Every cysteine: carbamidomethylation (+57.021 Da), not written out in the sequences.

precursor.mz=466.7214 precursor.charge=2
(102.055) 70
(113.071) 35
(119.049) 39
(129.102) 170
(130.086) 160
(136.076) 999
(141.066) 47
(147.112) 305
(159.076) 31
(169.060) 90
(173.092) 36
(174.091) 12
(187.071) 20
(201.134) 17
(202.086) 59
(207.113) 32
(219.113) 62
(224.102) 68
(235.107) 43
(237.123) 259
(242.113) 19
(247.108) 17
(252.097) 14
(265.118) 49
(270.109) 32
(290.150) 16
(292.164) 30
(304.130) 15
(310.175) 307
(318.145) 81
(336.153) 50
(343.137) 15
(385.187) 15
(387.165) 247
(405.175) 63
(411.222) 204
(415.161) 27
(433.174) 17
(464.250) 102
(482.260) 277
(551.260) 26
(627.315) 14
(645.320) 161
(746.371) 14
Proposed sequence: EGTYATYK
ID confidence: 99%
Mods: none
Share of listed intensity explained: 82%
Cleavages seen: 6 of 7
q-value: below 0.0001
Source protein: Glutamate dehydrogenase (HMPREF9195_02299, A0AA87NKC4)
Position in protein: 248-255
Measured neutral mass: 931.428 Da
Residues the ladder does not order: E1-G2
Assigned peaks:
(102.055) 70 a1+
(113.071) 35 unknown
(119.049) 39 unknown
(129.102) 170 y1-H2O+
(130.086) 160 y1-NH3+
(136.076) 999 immonium Y
(141.066) 47 unknown
(147.112) 305 y1+
(159.076) 31 a2+
(169.060) 90 b2-H2O+
(173.092) 36 AT internal
(174.091) 12 unknown
(187.071) 20 b2+
(201.134) 17 unknown
(202.086) 59 unknown
(207.113) 32 YA-CO internal
(219.113) 62 unknown
(224.102) 68 unknown
(235.107) 43 YA internal
(237.123) 259 TY-CO internal
(242.113) 19 unknown
(247.108) 17 TY-H2O internal
(252.097) 14 unknown
(265.118) 49 TY internal
(270.109) 32 b3-H2O+
(290.150) 16 unknown
(292.164) 30 y2-H2O+
(304.130) 15 unknown
(310.175) 307 y2+
(318.145) 81 TYA-H2O internal
(336.153) 50 TYA internal
(343.137) 15 unknown
(385.187) 15 unknown
(387.165) 247 unknown
(405.175) 63 unknown
(411.222) 204 y3+
(415.161) 27 unknown
(433.174) 17 b4-H2O+
(464.250) 102 y4-H2O+
(482.260) 277 y4+
(551.260) 26 unknown
(627.315) 14 y5-H2O+
(645.320) 161 y5+
(746.371) 14 y6+

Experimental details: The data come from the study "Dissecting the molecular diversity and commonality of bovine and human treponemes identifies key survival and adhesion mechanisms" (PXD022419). Conditions of this sample: material: cell pellet. Digestion protease: trypsin. What were the spectra measured on? Q Exactive.